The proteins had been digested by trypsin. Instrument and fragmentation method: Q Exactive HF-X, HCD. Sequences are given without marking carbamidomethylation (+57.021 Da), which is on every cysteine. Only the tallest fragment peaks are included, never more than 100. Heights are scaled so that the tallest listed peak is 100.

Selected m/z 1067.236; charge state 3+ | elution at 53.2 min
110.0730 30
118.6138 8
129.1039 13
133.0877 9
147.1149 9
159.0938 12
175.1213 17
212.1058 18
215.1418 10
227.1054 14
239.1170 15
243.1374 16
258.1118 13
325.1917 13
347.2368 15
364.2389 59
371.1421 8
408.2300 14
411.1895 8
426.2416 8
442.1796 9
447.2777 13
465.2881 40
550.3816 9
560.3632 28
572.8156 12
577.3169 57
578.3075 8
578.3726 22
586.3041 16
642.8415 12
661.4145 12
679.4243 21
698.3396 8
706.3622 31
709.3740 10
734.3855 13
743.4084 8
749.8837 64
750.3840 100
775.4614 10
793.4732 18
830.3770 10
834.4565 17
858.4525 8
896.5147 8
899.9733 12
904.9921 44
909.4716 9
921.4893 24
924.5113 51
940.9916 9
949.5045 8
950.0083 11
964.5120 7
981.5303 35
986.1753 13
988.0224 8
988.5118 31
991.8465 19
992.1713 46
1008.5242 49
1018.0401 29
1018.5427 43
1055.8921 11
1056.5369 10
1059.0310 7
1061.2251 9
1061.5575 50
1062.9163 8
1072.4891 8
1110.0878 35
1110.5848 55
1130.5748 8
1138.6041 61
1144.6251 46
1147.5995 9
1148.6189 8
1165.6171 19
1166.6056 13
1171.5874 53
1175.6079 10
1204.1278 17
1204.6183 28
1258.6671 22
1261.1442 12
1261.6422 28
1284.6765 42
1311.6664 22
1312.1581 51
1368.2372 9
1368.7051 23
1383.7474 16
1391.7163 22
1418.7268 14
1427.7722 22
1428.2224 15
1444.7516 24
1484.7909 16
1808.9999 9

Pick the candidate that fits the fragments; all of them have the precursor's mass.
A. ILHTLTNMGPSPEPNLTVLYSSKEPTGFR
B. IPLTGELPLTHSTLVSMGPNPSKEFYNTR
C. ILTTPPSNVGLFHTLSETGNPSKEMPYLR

Answer: A

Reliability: 99%
Fragment ions:
- 110.07: Imm-H
- 175.12: y1
- 212.11: int. PN
- 215.14: int. TL
- 227.11: int. PE
- 239.12: int. HT
- 325.19: int. PNL
- 364.24: b3
- 411.19: int. PSPE
- 426.24: int. PNLT
- 447.28: b4-H2O
- 465.29: b4
- 550.38: a5
- 560.36: b5-H2O
- 577.32: y5
- 578.37: b5
- 586.30: y10++
- 642.84: y11++
- 661.41: b6-H2O
- 679.42: b6
- 706.36: y6
- 734.39: y13-NH3++
- 775.46: b7-H2O
- 793.47: b7
- 834.46: y7
- 858.45: b16++
- 896.51: a8
- 899.97: b17-H2O++
- 904.99: y16++
- 921.49: y8
- 924.51: b8
- 949.50: b18-H2O++
- 950.01: b18-NH3++
- 964.51: b9-NH3
- 981.53: b9
- 991.85: y27+++
- 1008.52: y9
- 1018.04: y18++
- 1018.54: y18++ isotope
- 1061.23: parent-H2O+++
- 1061.56: y19++
- 1110.09: y20++
- 1110.58: y20++ isotope
- 1138.60: y21++
- 1147.60: b11-H2O
- 1165.62: b11
- 1171.59: y10
- 1204.13: y22++
- 1261.14: y23++
- 1261.64: y23++ isotope
- 1284.68: y11
- 1311.67: y24++
- 1312.16: y24++ isotope
- 1383.75: y12
- 1391.72: b13
- 1418.73: y26++
- 1484.79: y13